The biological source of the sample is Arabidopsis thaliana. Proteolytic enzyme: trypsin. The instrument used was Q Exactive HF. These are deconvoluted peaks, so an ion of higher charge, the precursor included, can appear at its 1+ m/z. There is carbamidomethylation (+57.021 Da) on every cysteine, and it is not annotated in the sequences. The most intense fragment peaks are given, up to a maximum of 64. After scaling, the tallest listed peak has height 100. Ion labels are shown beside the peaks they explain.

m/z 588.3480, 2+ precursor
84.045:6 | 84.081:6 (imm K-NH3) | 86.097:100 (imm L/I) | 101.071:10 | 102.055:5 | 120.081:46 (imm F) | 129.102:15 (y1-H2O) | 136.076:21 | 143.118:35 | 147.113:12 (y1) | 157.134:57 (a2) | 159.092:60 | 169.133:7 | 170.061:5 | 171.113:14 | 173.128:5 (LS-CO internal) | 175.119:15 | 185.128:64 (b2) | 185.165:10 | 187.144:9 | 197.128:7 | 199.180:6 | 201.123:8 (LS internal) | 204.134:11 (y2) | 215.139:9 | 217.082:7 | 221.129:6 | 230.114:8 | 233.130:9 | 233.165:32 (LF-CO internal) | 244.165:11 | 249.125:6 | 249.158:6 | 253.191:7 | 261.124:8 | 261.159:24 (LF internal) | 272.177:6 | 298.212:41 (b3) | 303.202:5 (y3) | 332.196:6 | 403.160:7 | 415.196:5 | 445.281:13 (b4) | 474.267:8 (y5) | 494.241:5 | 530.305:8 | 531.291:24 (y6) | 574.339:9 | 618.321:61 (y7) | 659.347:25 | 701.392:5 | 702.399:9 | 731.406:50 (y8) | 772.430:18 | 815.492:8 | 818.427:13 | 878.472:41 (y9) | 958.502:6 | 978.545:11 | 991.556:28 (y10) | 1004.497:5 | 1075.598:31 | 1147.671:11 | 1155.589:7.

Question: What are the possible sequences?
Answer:
#1 AILFLSGGNVGK (prob. 99%)

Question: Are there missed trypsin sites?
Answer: Missed sites: 0.

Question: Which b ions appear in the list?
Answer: b2, b3 and b4.

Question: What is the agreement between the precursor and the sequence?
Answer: The deviation from the calculated m/z of 588.3428 is +8.9 ppm.

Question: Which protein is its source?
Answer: Mediator of RNA polymerase II transcription subunit 33A (MED33A, Q9LUG9), residues 459 to 470 (shared; other genes: 1).